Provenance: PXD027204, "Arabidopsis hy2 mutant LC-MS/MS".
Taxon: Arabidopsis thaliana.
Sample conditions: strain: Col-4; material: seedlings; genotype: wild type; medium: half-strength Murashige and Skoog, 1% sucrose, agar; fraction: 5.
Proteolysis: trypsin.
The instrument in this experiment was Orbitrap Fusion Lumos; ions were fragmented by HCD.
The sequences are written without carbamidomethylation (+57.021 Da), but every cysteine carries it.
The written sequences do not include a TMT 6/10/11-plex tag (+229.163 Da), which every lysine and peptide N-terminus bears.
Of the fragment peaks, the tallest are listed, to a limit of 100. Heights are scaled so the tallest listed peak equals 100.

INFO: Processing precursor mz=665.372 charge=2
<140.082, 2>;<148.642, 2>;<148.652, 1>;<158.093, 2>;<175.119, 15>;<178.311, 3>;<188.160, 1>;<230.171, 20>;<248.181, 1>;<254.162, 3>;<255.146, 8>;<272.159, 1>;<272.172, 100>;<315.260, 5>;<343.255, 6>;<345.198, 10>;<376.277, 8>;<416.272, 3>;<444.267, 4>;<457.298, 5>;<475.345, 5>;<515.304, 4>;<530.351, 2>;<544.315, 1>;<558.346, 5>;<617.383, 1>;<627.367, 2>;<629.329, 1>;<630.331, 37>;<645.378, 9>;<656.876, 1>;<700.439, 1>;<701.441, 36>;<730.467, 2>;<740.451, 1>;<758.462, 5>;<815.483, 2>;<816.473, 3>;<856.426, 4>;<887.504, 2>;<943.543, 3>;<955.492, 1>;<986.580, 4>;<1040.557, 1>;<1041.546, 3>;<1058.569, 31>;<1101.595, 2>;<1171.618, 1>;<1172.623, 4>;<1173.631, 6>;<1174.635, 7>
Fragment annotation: y1-17 (158.093), y1 (175.119), tag ion (230.171), y2-18 (254.162), y2-17 (255.146), y2 (272.172), a1 (315.260), b1 (343.255), b2 (457.298), a3 (530.351), b3 (558.346), a4 (617.383), b4-18 (627.367), b4 (645.378), a5 (730.467), b5-18 (740.451), b5 (758.462), b6 (815.483), b7 (943.543), b8-18 (1040.557), b8-17 (1041.546), b8 (1058.569)
Candidate peptides: {"INTSIGQDPR": "99%"}
Mods: only the fixed ones | Share of listed intensity explained: 60%
Likely also present: DVADPEVK (2+), giving y1 (376.277), b2 (444.267), y2 (475.345), b3 (515.304), b4 (630.331), y4 (701.441), y5 (816.473), b6 (856.426), y6 (887.504), b7 (955.492), y7 (986.580)